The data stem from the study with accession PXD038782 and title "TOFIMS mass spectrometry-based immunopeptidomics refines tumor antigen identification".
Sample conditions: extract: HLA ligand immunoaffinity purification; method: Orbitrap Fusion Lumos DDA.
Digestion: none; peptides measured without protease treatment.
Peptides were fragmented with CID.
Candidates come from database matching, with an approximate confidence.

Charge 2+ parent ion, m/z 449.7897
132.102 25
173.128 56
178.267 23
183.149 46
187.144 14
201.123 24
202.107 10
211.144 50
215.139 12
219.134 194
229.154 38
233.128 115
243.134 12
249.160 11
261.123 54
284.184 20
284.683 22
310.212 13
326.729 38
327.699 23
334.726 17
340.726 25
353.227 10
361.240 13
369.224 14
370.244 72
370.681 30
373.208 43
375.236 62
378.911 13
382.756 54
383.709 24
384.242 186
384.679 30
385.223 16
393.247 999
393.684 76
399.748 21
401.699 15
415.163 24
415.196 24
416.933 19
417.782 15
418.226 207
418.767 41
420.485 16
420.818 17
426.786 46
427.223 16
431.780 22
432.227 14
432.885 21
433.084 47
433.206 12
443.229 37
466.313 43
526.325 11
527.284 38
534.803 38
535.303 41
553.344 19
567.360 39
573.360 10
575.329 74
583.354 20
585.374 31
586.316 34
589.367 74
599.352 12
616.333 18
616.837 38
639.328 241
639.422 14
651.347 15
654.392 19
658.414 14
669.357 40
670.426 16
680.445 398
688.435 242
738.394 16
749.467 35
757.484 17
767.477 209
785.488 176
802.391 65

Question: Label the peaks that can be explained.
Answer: 132.102 (y1 +I); 219.134 (y2 +S); 589.367 (y5 +RTL); 688.435 (y6 +V); 785.488 (y7 +P); 393.247 (y7(2+)); 211.144 (b2 +LP); 310.212 (b3 +V); 466.313 (b4 +R); 567.360 (b5 +T); 284.184 (b5(2+)); 680.445 (b6 +L); 340.726 (b6(2+)); 767.477 (b7 +S); 384.242 (b7(2+)); 201.123 (y2-18); 670.426 (y6-18); 749.467 (b7-18); 375.236 (b7-18(2+)); 183.149 (a2); 187.144 (internal TL-28); 215.139 (internal TL); 353.227 (internal PVR); 654.392 (internal PVRTLS)

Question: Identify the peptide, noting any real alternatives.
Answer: LPVRTLSI
Est. probability: 0.99
Lower-ranked matches: none in contention

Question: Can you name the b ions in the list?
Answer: b2, b3, b4, b5, b6 and b7.